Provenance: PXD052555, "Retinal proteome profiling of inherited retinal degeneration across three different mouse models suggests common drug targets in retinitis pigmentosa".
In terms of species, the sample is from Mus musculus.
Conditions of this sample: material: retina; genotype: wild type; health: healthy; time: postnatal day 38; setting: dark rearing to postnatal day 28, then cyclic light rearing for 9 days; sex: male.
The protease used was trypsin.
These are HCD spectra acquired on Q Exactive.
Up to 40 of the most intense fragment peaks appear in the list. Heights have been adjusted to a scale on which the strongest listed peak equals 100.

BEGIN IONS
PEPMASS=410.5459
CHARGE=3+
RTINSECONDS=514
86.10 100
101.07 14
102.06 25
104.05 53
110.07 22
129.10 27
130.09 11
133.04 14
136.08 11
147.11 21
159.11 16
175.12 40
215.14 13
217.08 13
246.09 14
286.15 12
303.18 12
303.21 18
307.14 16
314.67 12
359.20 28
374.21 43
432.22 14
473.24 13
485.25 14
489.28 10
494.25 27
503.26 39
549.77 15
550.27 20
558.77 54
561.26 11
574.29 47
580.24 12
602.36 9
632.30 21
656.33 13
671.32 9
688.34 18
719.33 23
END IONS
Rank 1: LERQEAEAQR - very strong
Modifications: none | Calculated mass: 1228.6160 Da | Share of listed intensity explained: 54% | Order not shown by the fragments: R3-E5
Assigned peaks: 86.10 = immonium L/I, 101.07 = immonium Q, 102.06 = immonium E, 175.12 = y1, 215.14 = a2, 286.15 = y2-NH3, 303.18 = y2, 374.21 = y3, 485.25 = y4-H2O, 494.25 = y8++, 503.26 = y4, 549.77 = y9-H2O++, 550.27 = y9-NH3++, 558.77 = y9++, 574.29 = y5, 656.33 = b5